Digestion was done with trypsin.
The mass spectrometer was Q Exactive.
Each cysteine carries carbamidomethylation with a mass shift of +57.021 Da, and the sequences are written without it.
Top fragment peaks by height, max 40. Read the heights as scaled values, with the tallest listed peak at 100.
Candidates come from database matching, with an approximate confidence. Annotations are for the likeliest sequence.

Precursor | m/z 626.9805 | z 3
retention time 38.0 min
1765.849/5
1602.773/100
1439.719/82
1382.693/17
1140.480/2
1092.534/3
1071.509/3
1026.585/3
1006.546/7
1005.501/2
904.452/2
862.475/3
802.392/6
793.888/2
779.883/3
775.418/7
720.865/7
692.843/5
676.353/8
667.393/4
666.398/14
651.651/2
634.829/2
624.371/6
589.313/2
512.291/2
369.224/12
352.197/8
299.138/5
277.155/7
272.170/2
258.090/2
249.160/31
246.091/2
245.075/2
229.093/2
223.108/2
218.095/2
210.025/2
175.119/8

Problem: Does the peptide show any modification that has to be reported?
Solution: Modifications to report: none.

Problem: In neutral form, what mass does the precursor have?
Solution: 1877.920 Da. Working: subtract the proton mass 1.00728 from the m/z, then multiply by 3.

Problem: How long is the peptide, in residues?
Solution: The peptide has 19 residues.

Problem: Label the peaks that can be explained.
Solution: y1 +R 175.12, y2 +P 272.17, y3 +P 369.22, y6 +PVT 666.40, y10^2+ 512.29, y13^2+ +GGM 634.83, y15 +GG 1382.69, y16 +G 1439.72, y17 +Y 1602.77, y18 +Y 1765.85, b2 +LY 277.16, y3-NH3 352.20, y10-NH3 1006.55, a2 249.16, internal-GGGG 229.09, internal-GGM 246.09

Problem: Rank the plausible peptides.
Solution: LYYGGGGGMGSGRPVTPPR
Conf.: very strong

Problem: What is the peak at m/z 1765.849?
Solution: The ion y18 gives the peak at m/z 1765.849; it corresponds to the last 18 residues (YYGGGGGMGSGRPVTPPR), charge 1+.

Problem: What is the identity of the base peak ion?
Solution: The ion observed at m/z 1602.773 is y17. It represents the last 17 residues (YGGGGGMGSGRPVTPPR), charge 1+.

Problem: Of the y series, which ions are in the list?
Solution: y1, y2, y3, y6, y10, y13, y15, y16, y17 and y18.